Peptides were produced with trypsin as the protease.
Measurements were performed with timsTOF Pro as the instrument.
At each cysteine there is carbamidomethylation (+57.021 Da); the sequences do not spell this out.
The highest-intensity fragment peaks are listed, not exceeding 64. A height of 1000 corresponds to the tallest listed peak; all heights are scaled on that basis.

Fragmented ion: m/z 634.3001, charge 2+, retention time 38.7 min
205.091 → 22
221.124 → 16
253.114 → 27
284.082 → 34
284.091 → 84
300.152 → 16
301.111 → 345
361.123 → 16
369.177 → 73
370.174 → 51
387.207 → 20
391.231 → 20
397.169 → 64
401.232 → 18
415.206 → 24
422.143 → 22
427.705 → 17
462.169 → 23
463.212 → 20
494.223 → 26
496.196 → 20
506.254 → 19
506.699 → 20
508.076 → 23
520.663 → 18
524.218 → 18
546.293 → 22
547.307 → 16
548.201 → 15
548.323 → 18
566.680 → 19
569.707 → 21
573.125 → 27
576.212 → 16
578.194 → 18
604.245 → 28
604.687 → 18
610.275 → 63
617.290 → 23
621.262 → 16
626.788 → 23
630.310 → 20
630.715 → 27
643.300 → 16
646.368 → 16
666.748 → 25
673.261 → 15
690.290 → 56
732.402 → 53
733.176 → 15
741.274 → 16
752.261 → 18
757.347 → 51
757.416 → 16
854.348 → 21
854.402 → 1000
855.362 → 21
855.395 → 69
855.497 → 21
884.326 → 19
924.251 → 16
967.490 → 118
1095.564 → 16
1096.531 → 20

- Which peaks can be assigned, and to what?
  b3-NH3 = 284.091 | b3 = 301.111 | y6-H2O^2 = 370.174 | b4-NH3 = 397.169 | y7^2 = 427.705 | y4 = 463.212 | b5-NH3 = 494.223 | y5 = 610.275 | PFFDN internal = 621.262 | y6 = 757.347 | y7 = 854.402 | y8 = 967.490 | y9 = 1096.531

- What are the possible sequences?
  GNEIPFFDNSK
ID confidence: 99%

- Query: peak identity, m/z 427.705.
  Identity of m/z 427.705: y7^2 - the last 7 residues (PFFDNSK), charge 2+.

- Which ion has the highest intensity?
  Peak m/z 854.402 -> y7: the last 7 residues (PFFDNSK), charge 1+.

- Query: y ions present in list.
  y4, y5, y6, y7, y8 and y9.

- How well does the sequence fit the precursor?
  By calculation the m/z is 634.3013, which means an error of -1.9 ppm.